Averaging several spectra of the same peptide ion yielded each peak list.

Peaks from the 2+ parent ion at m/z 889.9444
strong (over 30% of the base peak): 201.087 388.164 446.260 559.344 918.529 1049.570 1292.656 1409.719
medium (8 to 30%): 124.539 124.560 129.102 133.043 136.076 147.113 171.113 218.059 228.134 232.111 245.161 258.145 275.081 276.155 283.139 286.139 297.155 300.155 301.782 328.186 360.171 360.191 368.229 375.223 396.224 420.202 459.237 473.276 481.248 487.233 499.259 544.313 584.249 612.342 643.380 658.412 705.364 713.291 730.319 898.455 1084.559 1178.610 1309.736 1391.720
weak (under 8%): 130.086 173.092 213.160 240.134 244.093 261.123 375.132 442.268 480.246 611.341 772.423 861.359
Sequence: LGGC(cam)VNEMPYVLAVEK
Assignment confidence: 99%
Modifications: carbamidomethylation on C4 | Chemical formula: C78H127N19O24S2 | Monoisotopic mass: 1777.8743 Da | Intensity explained: 65% | Bond coverage: 13 of 15 | Species: Escherichia coli | Order not shown by the fragments: L1-G2, P9-Y10
Matched peaks: y1 +K (147.11), y2 +E (276.16), y3 +V (375.22), y4 +A (446.26), y5 +L (559.34), y6 +V (658.41), y8 +PY (918.53), y9 +M (1049.57), y10 +E (1178.61), y11 +N (1292.66), y12 +V (1391.72), b2 +LG (171.11), b3 +G (228.13), b4 +C(cam) (388.16), b5 +V (487.23), b7 +NE (730.32), b8 +M (861.36), y1-H2O (129.10), y1-NH3 (130.09), y2-H2O (258.15), b6-NH3 (584.25), b7-NH3 (713.29), a4 (360.17), a5 (459.24), internal VL (213.16), internal GC(cam) (218.06), internal NE (244.09), internal PY (261.12), internal GGC(cam) (275.08), internal AVE (300.16), internal PYV (360.19), internal NEM (375.13), internal PYVL (473.28), internal PYVLA (544.31), internal PYVLAV (643.38), immonium C(cam) (133.04), immonium Y (136.08)

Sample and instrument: Species: Escherichia coli. The experiment used HCD for fragmentation.